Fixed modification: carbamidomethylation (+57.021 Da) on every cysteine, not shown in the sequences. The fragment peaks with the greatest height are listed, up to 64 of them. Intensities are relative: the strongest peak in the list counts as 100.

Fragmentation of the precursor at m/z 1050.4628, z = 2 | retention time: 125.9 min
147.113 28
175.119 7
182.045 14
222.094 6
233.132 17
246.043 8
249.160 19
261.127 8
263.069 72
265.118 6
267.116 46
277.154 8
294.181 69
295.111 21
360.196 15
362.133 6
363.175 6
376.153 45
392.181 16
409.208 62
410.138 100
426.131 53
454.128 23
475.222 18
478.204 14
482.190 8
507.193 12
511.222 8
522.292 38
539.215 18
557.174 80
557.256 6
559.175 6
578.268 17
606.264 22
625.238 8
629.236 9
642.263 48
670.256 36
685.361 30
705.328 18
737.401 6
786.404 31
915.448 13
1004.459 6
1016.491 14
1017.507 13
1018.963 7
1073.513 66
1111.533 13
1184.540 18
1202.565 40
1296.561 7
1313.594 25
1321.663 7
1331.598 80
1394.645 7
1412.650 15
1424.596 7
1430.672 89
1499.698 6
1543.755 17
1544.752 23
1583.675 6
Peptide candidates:
* MYDM(ox)IVEEGTETYLDFK 50%
* MYDM(ox)IVEEGTETYIDFK 50%
These differ only by I and L, which have the same mass.
Fragment assignments under the best match: y1 (147.113), internal M(ox)I-CO (233.132), internal M(ox)I (261.127), internal DM(ox) (263.069), internal TY (265.118), a2 (267.116), y2-NH3 (277.154), y2 (294.181), b2 (295.111), internal M(ox)IV (360.196), internal DM(ox)I (376.153), y3-NH3 (392.181), y3 (409.208), b3 (410.138), internal YDM(ox) (426.131), internal DM(ox)IV (475.222), y4 (522.292), internal YDM(ox)I (539.215), b4 (557.174), a5 (642.263), b5 (670.256), y5 (685.361), b6-CH4SO (705.328), y6 (786.404), y7 (915.448), y8 (1016.491), y9 (1073.513), y10-H2O (1184.540), y10 (1202.565), y11-H2O (1313.594), y11 (1331.598), y12-H2O (1412.650), y12 (1430.672), y13 (1543.755), y13 iso1 (1544.752)

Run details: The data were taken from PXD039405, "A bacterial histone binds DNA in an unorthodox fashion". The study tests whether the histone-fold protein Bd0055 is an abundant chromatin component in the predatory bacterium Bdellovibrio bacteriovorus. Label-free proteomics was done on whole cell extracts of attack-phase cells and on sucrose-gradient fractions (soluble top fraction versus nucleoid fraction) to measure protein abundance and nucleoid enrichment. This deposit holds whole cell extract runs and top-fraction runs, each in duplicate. Digestion was done with trypsin. Fragmented by HCD.